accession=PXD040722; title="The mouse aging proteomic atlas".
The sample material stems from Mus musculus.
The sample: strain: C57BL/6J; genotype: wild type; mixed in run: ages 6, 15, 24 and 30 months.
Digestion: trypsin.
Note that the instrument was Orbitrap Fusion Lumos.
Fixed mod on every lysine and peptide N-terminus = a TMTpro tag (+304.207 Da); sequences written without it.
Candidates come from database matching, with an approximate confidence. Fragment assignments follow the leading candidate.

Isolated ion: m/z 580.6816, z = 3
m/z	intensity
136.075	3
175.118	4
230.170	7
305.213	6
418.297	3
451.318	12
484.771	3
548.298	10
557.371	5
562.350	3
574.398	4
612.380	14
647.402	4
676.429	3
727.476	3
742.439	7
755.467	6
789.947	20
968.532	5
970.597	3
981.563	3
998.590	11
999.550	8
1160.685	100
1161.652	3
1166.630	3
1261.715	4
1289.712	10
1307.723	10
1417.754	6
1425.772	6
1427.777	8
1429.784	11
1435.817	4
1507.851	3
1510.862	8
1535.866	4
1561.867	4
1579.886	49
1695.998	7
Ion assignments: 451.32 y(1) | 742.44 y(3) | 968.53 y(5) | 484.77 y(5)++ | 1166.63 y(7) | 418.30 b(1) | 574.40 b(2) | 998.59 b(6) | 1161.65 b(7) | 1289.71 b(8) | 562.35 y(2)-NH3 | 557.37 b(2)-NH3 | 755.47 b(4)-NH3 | 981.56 b(6)-NH3 | 970.60 a(6) | 1261.72 a(8) | 136.08 Imm-Y | 305.21 whole tag
Hits:
- IRPTPEYQK [very strong, 99%]
Calculated mass: 1739.0227 Da; Mass error: +0.2 ppm; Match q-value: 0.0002; Protein match: Alkyldihydroxyacetonephosphate synthase, peroxisomal (Agps, Q8C0I1); Protein positions: 368-376; Taxon: Mus musculus; Observed mass: 1739.023 Da